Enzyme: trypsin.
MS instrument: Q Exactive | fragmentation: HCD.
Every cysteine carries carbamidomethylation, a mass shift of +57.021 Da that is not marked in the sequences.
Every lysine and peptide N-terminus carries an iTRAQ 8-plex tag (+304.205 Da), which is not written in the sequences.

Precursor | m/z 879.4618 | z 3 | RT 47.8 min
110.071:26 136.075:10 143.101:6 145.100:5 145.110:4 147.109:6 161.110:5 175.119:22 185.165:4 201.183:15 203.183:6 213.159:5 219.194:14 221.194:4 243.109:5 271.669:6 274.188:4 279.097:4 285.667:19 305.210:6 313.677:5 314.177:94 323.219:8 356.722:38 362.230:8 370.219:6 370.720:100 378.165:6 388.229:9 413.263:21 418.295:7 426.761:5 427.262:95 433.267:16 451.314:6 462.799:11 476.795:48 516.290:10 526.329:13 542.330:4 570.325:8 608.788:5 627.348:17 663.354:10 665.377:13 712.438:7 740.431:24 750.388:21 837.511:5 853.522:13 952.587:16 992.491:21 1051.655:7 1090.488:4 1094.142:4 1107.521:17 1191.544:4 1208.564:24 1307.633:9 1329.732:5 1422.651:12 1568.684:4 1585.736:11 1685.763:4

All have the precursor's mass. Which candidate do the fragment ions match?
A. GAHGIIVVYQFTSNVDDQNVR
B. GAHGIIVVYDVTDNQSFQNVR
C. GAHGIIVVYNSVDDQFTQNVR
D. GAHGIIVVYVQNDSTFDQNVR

Answer: B
Count the b and y ions that match: 20 for A, 28 for B, 20 for C and 20 for D.

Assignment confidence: near certain, 99%
Labelled peaks: 370.720 [b5++], 427.262 [b6++], 314.177 [b4++], 476.795 [b7++], 110.071 [imm(H)], 740.431 [b5], 1208.564 [y10], 175.119 [y1], 750.388 [y6], 992.491 [y8], 285.667 [b3++], 1107.521 [y9], 627.348 [b4], 952.587 [b7], 433.267 [b2], 853.522 [b6], 526.329 [b8++], 665.377 [b10++], 1422.651 [y12], 1585.736 [y13], 663.354 [y5], 136.075 [imm(Y)], 516.290 [y4], 1307.633 [y11], 388.229 [y3], 570.325 [b3], 362.230 [b1], 1051.655 [b8], 712.438 [a5], 370.219 [y3-H2O], 305.210 [tag ion], 378.165 [int. VYD], 213.159 [int. IV], 1329.732 [b10], 243.109 [int. NQ], 274.188 [y2], 279.097 [int. YD], 1191.544 [y10-NH3], 1090.488 [y9-NH3], 542.330 [a3], 185.165 [int. IV-CO], 1568.684 [y13-NH3]